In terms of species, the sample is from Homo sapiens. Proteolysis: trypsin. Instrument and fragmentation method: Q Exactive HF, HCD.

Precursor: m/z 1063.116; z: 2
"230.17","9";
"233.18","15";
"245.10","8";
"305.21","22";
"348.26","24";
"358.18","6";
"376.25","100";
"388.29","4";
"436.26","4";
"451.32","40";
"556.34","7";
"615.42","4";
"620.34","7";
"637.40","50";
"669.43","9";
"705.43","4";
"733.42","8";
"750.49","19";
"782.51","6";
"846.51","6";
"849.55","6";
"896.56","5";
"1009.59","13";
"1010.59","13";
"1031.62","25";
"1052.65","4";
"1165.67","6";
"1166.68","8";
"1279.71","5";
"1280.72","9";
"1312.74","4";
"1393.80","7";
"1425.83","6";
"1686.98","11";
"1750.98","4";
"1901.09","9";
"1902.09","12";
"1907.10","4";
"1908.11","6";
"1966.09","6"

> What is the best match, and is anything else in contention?
(tmtpro)-APM(ox)ILNGVC(cam)VIWK(tmtpro) [99%]

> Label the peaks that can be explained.
b1	376.25
y2	637.40
y1	451.32
a1	348.26
cleaved tag	305.21
y3	750.49
y5 isotope	1010.59
y5	1009.59
b4-64	669.43
y8 isotope	1280.72
y7 isotope	1166.68
b4	733.42
internal-PM(ox)	245.10
b3	620.34
b3-64	556.34
b5	846.51
b5-64	782.51
y4	849.55
y7	1165.67
internal-PM(ox)I	358.18
y8	1279.71
b6-64	896.56
b8-64	1052.65
a4	705.43

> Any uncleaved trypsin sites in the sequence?
Count: 0.

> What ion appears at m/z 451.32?
Assignment for m/z 451.32: y1, i.e. the last residue (K), charge 1+.

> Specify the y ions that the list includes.
y1, y2, y3, y4, y5, y7 and y8.